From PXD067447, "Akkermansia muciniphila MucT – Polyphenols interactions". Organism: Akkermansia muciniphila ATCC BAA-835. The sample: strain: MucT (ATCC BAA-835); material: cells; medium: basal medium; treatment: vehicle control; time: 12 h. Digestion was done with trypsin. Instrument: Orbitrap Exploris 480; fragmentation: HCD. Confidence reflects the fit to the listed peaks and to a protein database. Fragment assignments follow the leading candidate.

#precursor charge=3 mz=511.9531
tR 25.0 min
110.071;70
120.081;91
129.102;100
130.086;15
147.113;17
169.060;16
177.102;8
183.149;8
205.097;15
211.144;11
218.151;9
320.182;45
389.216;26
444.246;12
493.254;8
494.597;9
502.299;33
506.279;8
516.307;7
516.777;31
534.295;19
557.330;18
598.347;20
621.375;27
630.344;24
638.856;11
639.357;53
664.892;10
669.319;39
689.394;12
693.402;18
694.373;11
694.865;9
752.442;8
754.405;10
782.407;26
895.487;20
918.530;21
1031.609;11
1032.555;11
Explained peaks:
147.113	y1
389.216	y3
502.299	y4
639.357	y5
320.182	y5(2+)
752.442	y6
534.295	y9(2+)
598.347	y10(2+)
169.060	b2
669.319	b7
782.407	b8
895.487	b9
1032.555	b10
516.777	b10(2+)
630.344	b12(2+)
694.373	b13(2+)
129.102	y1-18
130.086	y1-17
754.405	a8
506.279	parent-17(3+)
444.246	internal LKSD
493.254	internal HINQ
110.071	imm H
Shortlist: {"AN(-17.03)GLKSDLIHINQK": "likely"}